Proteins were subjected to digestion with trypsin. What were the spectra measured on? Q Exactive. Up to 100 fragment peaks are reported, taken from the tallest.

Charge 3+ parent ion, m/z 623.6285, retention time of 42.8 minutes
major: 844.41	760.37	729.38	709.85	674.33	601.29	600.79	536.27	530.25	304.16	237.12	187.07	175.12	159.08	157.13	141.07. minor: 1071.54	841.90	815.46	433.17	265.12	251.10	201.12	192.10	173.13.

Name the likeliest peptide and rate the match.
{"ADYTAFENIDKAPEER": "99%"}

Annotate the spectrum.
ion	m/z
y1	175.12
y2	304.16
y4	530.25
y5	601.29
y6	729.38
y7	844.41
y9	1071.54
y9^2+	536.27
y10^2+	600.79
y11^2+	674.33
y12^2+	709.85
y13^2+	760.37
y14^2+	841.90
b2	187.07
b4-H2O	433.17
a2	159.08
internal YT-CO	237.12
internal YT	265.12

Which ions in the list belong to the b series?
b2.